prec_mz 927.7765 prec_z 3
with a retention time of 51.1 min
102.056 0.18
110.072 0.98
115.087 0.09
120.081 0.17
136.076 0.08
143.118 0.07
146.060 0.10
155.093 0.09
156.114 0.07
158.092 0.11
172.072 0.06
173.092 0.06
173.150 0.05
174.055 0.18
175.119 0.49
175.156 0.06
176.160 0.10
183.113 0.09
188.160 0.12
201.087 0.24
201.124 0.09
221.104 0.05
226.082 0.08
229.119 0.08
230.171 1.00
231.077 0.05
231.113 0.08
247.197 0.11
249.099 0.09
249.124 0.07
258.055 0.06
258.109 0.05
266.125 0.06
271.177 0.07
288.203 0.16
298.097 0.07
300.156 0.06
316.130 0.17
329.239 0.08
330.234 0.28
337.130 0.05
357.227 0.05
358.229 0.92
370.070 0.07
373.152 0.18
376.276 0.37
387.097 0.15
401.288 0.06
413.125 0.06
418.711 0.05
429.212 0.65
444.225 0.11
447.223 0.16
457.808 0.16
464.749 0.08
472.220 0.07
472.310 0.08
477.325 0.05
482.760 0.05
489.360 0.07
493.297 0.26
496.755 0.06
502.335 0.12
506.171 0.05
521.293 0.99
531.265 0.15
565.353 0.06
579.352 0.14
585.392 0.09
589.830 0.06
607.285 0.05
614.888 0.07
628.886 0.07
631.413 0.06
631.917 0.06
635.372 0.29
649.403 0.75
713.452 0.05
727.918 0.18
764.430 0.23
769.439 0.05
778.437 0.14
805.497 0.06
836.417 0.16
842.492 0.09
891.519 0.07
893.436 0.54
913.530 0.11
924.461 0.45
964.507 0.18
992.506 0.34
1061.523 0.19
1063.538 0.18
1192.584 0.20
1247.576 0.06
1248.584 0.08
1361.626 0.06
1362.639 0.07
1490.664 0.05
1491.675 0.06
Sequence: [TMT6plex]-QYPW[Dioxidation]GVAEVENGEHC[Carbamidomethyl]DFTILR
Est. probability: 0.90
Modifications: a TMT 6/10/11-plex tag on the N-terminus, dioxidation on W4 and carbamidomethylation on C15
Calculated monoisotopic mass: 2780.3067 Da
Mass error: +0.3 ppm
Share of listed intensity explained: 66%
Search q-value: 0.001
From protein: Septin-7 (Septin7, O55131)
Location: 265-285
Taxon: Mus musculus
Measured neutral mass: 2780.308 Da
Order not shown by the fragments: P3-W4, G12-E13
Assigned peaks: cleaved tag 230.17; b2 521.29; H immonium 110.07; b1 358.23; y5 649.40; b5 893.44; y1 175.12; y7 924.46; b6 992.51; a1 330.23; a2 493.30; int AE 201.09; y6 764.43; b8 1192.58; y8 1061.52; int PW[Dioxidation]G 373.15; E immonium 102.06; b7 1063.54; a6 964.51; int PW[Dioxidation] 316.13; F immonium 120.08; b4 836.42; y2 288.20; y8++ 531.27; y4 502.34; y1-NH3 158.09; int EV-CO 201.12; Y immonium 136.08; int FT-H2O 231.11; int EV 229.12; y10 isotope 1248.58; y2-NH3 271.18; int FT 249.12; int PW[Dioxidation]GV 472.22; y11 isotope 1362.64; int HC[Carbamidomethyl] 298.10; int HC[Carbamidomethyl]D 413.13; y10 1247.58; y11 1361.63; y12 isotope 1491.68; y3 401.29; int NG 172.07; int AE-CO 173.09; int VAE 300.16; y12 1490.66

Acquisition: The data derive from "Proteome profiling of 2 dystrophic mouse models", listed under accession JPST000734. The biological source of the sample is Mus musculus. Protease: trypsin. Setup: Q Exactive, HCD.